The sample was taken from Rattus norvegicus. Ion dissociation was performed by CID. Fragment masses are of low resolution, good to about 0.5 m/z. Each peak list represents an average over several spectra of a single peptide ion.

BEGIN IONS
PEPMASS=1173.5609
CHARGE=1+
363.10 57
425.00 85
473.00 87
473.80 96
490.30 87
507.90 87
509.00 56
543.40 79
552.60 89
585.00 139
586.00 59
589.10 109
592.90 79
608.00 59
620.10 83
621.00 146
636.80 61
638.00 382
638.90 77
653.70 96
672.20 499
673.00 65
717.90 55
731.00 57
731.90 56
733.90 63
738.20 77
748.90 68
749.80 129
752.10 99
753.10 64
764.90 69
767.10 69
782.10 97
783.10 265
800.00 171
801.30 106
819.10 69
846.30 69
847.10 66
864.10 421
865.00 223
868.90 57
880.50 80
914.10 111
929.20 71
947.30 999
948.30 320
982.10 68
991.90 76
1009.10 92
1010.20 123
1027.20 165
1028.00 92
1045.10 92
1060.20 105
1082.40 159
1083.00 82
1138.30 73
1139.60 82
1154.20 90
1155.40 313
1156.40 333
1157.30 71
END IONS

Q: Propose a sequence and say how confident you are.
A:
1. LIFQSC(cam)DYK, probability 99%

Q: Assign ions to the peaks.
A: 425.00 is y3, 585.00 is y4, 586.00 is y4 M+1, 589.10 is b5, 672.20 is y5, 782.10 is y6-H2O, 783.10 is y6-NH3, 800.00 is y6, 864.10 is b7, 865.00 is b7 M+1, 947.30 is y7, 948.30 is y7 M+1, 1009.10 is b8-H2O, 1027.20 is b8, 1028.00 is b8 M+1, 1060.20 is y8, 1155.40 is precursor-H2O, 1156.40 is precursor-NH3

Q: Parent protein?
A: Ankyrin repeat and sterile alpha motif domain-containing protein 1B (Anks1b, P0C6S7), residues 1055 to 1063.

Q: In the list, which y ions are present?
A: y3, y4, y5, y6, y7 and y8.

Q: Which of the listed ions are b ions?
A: b5, b7 and b8.